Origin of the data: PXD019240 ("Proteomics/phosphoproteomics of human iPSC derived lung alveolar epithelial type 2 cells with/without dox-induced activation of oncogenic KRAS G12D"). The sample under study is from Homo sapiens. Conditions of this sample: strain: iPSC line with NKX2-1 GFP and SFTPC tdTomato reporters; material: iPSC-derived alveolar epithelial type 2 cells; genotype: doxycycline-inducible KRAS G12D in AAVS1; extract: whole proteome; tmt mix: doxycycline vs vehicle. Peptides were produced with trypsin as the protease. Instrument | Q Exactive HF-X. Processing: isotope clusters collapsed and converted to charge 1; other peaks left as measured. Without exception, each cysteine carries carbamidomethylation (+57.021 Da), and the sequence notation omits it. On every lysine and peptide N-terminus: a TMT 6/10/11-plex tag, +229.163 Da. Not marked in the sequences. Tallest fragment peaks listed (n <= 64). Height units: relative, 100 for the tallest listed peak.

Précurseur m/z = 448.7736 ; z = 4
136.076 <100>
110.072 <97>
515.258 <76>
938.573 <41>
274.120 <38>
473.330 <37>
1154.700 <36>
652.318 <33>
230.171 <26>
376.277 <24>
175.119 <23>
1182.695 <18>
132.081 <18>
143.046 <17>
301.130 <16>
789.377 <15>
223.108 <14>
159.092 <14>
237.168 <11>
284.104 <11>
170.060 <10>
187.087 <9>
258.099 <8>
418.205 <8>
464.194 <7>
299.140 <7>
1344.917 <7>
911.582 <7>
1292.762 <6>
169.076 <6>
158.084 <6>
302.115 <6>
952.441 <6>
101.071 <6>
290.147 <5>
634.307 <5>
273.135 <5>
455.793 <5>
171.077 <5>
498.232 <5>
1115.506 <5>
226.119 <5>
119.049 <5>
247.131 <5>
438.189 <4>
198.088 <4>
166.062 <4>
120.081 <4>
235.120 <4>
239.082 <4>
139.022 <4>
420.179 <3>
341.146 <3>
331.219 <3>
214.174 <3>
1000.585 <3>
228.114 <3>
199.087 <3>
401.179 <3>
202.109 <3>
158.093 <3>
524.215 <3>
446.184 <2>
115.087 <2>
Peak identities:
175.119 y1 +R
418.205 y4 +GEG
515.258 y5 +P
652.318 y6 +H
158.093 y1-17
401.179 y4-17
498.232 y5-17
634.307 y6-18
341.146 internal PGEG
110.072 imm(H)
230.171 tag ion
Hits:
- VRLKGGAHPGEGR, probability 0.80
- TYSKPFHPK, probability 0.15
Observed mass: 1791.065 Da